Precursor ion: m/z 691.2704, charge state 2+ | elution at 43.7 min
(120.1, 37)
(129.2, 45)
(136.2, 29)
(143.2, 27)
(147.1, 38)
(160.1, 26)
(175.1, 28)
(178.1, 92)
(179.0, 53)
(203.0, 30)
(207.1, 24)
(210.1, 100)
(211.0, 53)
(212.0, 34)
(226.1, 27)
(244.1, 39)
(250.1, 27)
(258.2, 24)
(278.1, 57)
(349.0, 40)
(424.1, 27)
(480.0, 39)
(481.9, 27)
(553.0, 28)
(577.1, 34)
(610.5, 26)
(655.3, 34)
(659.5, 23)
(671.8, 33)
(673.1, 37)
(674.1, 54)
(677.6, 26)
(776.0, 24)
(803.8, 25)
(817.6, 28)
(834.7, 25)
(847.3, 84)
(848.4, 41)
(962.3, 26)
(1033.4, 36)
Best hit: CCAAADPHECYAK
ID confidence: 0.99
Runners-up: n/a
Chemical formula: C56H84N16O19S3 | Calculated mass: 1380.5261 Da | Precursor mass error: +0.1 ppm | Share of listed intensity explained: 35% | Cleavages seen: 6 of 12 | Source protein: Albumin (ALB, P02768)
Assigned peaks:
147.1,y1
847.3,y7
424.1,y7++
962.3,y8
481.9,y8++
1033.4,y9
553.0,y10++
207.1,b2
278.1,b3
349.0,b4
129.2,y1-H2O
250.1,a3
136.2,immonium Y
848.4,y7 M+1

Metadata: In terms of species, the sample is from Homo sapiens. The study asks whether pregnancy-related proteins in cerebrospinal fluid are associated with preeclampsia. CSF collected at spinal anesthesia from preeclamptic women, normotensive pregnant women and non-pregnant women was compared by label-free proteomics. Conditions of this sample: material: cerebrospinal fluid. Protein cleavage by trypsin. The measurements used Orbitrap Fusion Lumos as the mass spectrometer and HCD for fragmentation. Expect fragment mass errors of up to 0.5 m/z.